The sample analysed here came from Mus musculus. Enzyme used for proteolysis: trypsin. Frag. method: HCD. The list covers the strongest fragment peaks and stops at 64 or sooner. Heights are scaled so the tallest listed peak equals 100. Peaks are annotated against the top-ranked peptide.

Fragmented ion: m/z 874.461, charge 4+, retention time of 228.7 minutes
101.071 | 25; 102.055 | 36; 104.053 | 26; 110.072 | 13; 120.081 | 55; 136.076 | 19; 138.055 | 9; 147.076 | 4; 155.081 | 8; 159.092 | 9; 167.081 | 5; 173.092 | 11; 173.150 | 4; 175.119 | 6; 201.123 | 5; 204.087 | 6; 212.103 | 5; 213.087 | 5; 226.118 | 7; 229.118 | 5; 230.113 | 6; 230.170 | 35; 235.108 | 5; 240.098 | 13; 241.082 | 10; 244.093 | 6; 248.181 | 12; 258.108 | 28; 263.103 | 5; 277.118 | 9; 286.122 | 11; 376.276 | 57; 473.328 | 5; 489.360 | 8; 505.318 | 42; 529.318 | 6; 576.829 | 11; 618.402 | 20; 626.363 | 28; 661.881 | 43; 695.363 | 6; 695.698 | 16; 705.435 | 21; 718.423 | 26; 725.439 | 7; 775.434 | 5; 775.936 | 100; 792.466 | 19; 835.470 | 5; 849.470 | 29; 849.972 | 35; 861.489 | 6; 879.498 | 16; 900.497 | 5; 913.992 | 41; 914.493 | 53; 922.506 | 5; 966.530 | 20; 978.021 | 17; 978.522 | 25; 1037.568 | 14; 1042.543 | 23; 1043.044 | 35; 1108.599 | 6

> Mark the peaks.
imm(Q) 101.071, imm(E) 102.055, imm(M) 104.053, imm(F) 120.081, imm(Y) 136.076, int(AT-H2O) 155.081, int(AT) 173.092, int(SL) 201.123, int(AAS-H2O) 212.103, int(LD) 229.118, int(AAS) 230.113, tag ion 230.170, int(DF-CO) 235.108, int(EQ-H2O) 240.098, int(EQ) 258.108, int(DF) 263.103, int(FE) 277.118, y1 376.276, y2 505.318, b5(2+) 576.829, y3 618.402, b6(2+) 626.363, b7(2+) 661.881, y4 705.435, b8(2+) 718.423, y5-NH3 775.434, b9(2+) 775.936, y5 792.466, b10(2+) 849.470, b10(2+) 13C 849.972, y6-H2O 861.489, y6 879.498, b11(2+) 913.992, b11(2+) 13C 914.493, y7 966.530, b12(2+) 978.021, b12(2+) 13C 978.522, y8 1037.568, b13(2+) 1042.543, b13(2+) 13C 1043.044, y9 1108.599

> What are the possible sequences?
1. (+229.16)-EK(+229.16)LC(+57.02)YVALDFEQEMATAASSSSLEK(+229.16) [99%]

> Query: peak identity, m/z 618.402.
Assignment for m/z 618.402: y3, i.e. the last 3 residues (LEK), charge 1+.

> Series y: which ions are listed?
y1, y2, y3, y4, y5, y6, y7, y8 and y9.

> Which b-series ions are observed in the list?
b5, b6, b7, b8, b9, b10, b11, b12 and b13.